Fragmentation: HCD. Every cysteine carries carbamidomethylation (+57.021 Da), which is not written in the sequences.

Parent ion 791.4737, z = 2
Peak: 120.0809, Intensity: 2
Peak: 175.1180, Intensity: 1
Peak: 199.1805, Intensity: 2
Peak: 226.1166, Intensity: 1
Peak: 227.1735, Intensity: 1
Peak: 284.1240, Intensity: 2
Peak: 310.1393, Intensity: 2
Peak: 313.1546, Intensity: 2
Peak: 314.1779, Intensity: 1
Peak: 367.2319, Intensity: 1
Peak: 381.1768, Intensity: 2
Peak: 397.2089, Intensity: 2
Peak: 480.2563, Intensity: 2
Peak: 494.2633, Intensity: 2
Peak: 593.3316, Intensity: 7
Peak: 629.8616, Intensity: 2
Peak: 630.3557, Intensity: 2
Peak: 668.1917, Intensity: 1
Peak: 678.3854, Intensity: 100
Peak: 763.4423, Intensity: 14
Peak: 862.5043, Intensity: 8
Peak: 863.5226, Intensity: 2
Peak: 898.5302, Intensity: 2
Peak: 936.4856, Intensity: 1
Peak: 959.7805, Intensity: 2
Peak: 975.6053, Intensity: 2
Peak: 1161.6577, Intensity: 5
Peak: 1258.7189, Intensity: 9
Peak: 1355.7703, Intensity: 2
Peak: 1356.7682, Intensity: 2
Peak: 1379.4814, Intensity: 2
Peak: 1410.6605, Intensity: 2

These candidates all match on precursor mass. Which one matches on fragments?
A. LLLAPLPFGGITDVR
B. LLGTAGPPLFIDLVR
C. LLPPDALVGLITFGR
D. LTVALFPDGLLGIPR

Option C: LLPPDALVGLITFGR. Counting the matched b and y ions gives 4 for A, 4 for B, 12 for C and 1 for D.

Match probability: 99%
Ions assigned: y1 (175.12) | y4 (480.26) | y5 (593.33) | y7 (763.44) | y8 (862.50) | y9 (975.61) | y11 (1161.66) | y12 (1258.72) | y12^2+ (629.86) | y13 (1355.77) | y13^2+ (678.39) | b2 (227.17) | a2 (199.18) | internal PDA (284.12) | internal PPD (310.14) | internal PPDA (381.18) | internal PDAL (397.21) | imm(F) (120.08) | y13 isotope (1356.77)